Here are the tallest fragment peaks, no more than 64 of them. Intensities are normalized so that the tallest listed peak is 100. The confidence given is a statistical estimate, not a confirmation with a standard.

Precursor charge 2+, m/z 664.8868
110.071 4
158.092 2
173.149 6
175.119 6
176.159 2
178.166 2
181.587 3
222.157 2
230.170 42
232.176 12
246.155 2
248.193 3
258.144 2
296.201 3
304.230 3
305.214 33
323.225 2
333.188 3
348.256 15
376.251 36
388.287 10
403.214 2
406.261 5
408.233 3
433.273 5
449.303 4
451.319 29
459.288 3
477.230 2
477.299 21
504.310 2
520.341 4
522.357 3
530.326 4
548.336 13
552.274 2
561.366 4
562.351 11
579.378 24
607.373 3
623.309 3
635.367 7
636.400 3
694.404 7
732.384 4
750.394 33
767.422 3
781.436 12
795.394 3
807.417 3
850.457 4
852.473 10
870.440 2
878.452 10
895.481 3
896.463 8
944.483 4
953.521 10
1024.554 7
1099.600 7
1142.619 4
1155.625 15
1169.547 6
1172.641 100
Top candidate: [TMTpro]-ATASDQK[TMTpro] [0.99]
Modifications: a TMTpro tag on the N-terminus and a TMTpro tag on K7; Elemental formula: C44[13C]14H99N11[15N]4O19; Theoretical neutral mass: 1327.7593 Da; Bond coverage: 6 of 6; Protein match: Microtubule nucleation factor SSNA1 (Ssna1, Q9JJ94); Location: 106-112; Neutral mass: 1327.759 Da; Residues the ladder does not order: none
Matched peaks: 376.251 b1; 305.214 whole tag; 750.394 b5; 451.319 y1; 579.378 y2; 477.299 b2; 348.256 a1; 548.336 b3; 781.436 y4; 562.351 y2-NH3; 878.452 b6; 953.521 y6; 852.473 y5; 635.367 b4; 694.404 y3; 449.303 a2; 850.457 a6; 732.384 b5-H2O; 520.341 a3; 530.326 b3-H2O; 561.366 y2-H2O; 459.288 b2-H2O; 607.373 a4

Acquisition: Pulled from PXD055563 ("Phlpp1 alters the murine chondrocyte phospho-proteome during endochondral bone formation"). organism=Mus musculus. Experimental condition: material: chondrocytes; extract: total protein (unenriched); fraction: 01. The protein sample was treated with trypsin for digestion. Instrument for these spectra: Orbitrap Fusion Lumos.